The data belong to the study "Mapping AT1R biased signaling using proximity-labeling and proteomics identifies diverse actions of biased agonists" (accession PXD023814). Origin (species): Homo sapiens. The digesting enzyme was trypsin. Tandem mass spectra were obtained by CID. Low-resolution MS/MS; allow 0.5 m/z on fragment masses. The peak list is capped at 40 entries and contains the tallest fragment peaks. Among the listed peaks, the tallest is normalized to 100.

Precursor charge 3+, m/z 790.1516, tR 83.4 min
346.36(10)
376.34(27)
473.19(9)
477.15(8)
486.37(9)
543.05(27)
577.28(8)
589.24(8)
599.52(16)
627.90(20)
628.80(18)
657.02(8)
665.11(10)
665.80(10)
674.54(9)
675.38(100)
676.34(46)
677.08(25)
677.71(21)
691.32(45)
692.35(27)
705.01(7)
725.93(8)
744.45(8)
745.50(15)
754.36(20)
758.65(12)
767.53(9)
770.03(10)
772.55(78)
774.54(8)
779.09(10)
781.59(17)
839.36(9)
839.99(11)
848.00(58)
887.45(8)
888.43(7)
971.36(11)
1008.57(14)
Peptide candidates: {"[+229.1629]-C[+57.0215]QLLNLLLGVQVLPTTK[+229.1629]": 0.90}
Chemical formula: C102[13C]8H192N24[15N]2O28S
Monoisotopic mass: 2367.4329 Da
Precursor mass error: +0.0 ppm
Explained intensity: 42%
Cleavages seen: 9 of 16
Source protein: Dual serine/threonine and tyrosine protein kinase (DSTYK, Q6XUX3)
Position in protein: 125-141
Stretches of unproven order: C1-L4, N5-L6, V12-L13, P14-T15
Peak annotations: [(376.34, "y1+"), (477.15, "y2+"), (675.38, "y4+"), (887.45, "y6+"), (744.45, "b4+"), (971.36, "b6+"), (599.52, "b8++"), (627.90, "b9++"), (677.71, "b10++"), (848.00, "b13++"), (577.28, "y9-H2O++"), (676.34, "y4+ isotope")]